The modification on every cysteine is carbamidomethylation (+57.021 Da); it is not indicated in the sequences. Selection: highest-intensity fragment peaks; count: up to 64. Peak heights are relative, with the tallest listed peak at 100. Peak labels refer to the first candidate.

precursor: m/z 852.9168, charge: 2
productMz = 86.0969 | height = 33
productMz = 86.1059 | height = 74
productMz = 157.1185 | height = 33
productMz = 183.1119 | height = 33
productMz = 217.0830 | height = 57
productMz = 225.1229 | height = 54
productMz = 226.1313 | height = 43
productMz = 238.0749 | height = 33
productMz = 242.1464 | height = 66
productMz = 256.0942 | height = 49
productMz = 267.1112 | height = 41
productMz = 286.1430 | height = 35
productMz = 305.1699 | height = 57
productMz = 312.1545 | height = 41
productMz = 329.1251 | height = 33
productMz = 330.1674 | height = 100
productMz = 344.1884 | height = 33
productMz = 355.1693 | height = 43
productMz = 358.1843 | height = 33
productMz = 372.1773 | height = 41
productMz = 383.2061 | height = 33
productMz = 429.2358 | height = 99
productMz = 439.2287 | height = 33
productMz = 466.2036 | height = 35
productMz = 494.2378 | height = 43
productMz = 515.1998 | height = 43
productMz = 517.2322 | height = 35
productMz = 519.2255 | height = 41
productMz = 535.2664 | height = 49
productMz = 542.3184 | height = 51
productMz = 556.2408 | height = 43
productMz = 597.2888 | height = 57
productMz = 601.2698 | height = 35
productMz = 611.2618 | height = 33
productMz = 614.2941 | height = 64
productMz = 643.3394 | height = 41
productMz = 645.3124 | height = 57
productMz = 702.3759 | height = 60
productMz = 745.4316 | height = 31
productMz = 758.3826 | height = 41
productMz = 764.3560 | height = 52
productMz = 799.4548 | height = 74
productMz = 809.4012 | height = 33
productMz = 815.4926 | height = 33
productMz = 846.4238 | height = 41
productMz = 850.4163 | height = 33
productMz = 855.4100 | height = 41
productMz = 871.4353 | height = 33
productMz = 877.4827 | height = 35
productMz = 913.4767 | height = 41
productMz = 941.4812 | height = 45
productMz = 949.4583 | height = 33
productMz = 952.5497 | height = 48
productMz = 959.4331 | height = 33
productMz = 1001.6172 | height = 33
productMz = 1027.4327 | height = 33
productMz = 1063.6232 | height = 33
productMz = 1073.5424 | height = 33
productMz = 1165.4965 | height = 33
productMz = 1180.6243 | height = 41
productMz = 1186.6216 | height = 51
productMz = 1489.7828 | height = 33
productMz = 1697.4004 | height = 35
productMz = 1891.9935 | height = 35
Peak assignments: 330.1674 (b3); 429.2358 (b4); 217.0830 (b2); 542.3184 (b5); 1186.6216 (b11); 941.4812 (b9-H2O); 312.1545 (b3-H2O); 871.4353 (b8-NH3); 86.0969 (imm L/I); 1073.5424 (b10)
Sequence: TDIVIQSMANILSGNE
Assignment confidence: fairly high
Elemental formula: C71H121N19O27S
Monoisotopic mass: 1703.8400 Da
Precursor error: -12.3 ppm
Observed mass: 1703.819 Da
Order taken from the database: T1-D2, Q6-N10, L12-E16

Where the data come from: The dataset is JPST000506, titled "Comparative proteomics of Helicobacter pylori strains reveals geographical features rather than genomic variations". Experimental condition: organism: Helicobacter pylori. The peptides come from proteins digested with trypsin.